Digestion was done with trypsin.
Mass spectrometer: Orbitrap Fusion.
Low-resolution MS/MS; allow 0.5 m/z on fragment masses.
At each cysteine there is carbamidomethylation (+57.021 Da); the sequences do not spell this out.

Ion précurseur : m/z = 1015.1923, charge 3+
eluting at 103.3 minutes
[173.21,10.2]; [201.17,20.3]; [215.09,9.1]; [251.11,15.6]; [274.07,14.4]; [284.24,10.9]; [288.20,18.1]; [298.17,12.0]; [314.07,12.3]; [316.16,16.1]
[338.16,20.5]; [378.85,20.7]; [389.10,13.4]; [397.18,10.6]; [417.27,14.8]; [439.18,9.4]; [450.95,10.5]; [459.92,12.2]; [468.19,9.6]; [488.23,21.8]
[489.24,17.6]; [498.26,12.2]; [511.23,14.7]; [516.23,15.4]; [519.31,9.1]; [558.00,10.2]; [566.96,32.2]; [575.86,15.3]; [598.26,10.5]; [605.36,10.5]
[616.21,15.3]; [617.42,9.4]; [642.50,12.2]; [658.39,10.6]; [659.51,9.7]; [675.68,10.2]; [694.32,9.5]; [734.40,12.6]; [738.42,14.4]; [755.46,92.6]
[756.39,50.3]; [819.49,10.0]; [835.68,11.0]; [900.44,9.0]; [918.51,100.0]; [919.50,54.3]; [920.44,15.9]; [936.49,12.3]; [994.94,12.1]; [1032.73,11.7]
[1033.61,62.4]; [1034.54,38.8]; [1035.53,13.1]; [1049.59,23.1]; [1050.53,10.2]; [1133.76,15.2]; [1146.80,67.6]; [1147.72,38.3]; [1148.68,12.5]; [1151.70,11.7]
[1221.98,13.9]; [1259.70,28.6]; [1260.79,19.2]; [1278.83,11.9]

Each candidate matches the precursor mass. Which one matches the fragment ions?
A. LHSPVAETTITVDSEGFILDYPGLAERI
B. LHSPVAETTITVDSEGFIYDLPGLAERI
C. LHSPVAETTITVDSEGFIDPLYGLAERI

Option A: LHSPVAETTITVDSEGFILDYPGLAERI. For the b and y ions, the match counts are 21 for A, 18 for B and 19 for C.

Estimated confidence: 0.99
Peaks accounted for:
m/z 288.20: y2
m/z 417.27: y3
m/z 488.23: y4
m/z 658.39: y6
m/z 755.46: y7
m/z 918.51: y8
m/z 1033.61: y9
m/z 1259.70: y11
m/z 251.11: b2
m/z 338.16: b3
m/z 605.36: b6
m/z 734.40: b7
m/z 936.49: b9
m/z 1049.59: b10
m/z 575.86: b11++
m/z 819.49: b16++
m/z 1221.98: b23++
m/z 1278.83: b24++
m/z 738.42: y7-NH3
m/z 459.92: y8++ or b9-H2O++
m/z 1146.80: y10 or y21-H2O++
m/z 756.39: y7 iso1
m/z 919.50: y8 iso1
m/z 1034.54: y9 iso1
m/z 1050.53: b10 iso1
m/z 1260.79: y11 iso1